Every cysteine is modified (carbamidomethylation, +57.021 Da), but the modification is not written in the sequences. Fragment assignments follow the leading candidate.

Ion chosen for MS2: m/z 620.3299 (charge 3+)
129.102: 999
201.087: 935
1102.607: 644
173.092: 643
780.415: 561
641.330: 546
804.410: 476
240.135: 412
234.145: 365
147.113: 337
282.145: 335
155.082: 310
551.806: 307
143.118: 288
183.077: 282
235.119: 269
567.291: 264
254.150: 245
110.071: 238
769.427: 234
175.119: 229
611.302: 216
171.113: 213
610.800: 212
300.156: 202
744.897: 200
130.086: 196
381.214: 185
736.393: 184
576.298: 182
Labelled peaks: 110.071 is Imm-H | 129.102 is y1-18 | 130.086 is y1-17 | 143.118 is int. AV-28 | 147.113 is y1 | 171.113 is int. AV | 173.092 is a2 | 183.077 is b2-18 | 201.087 is b2 | 234.145 is y2 | 235.119 is int. PH | 282.145 is b3-18 | 300.156 is b3 | 381.214 is y3 | 551.806 is y9(2+) | 641.330 is y5 | 744.897 is y12(2+) | 769.427 is y6 | 780.415 is y13(2+) | 804.410 is b14-18(2+) | 1102.607 is y9
Candidate peptides:
1. EAVAEEKPHVKPYFSK: 99%
Modified residues: none
Calculated mass: 1857.9625 Da
Precursor error: +2.9 ppm
Bond coverage: 9 of 15
Organism: Homo sapiens
Precursor neutral mass: 1857.968 Da

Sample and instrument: The sample derives from Homo sapiens. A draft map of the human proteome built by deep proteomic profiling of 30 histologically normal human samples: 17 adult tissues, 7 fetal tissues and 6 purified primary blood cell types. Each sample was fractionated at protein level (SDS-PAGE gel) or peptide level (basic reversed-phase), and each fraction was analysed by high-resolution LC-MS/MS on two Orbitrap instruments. Experimental condition: clinical group: histologically normal; time: adult; material: prostate; extract: SDS-PAGE gel protein fractionation; method: gel fractionation, LTQ Orbitrap Elite; fraction: 21. Fragment ions were generated by HCD.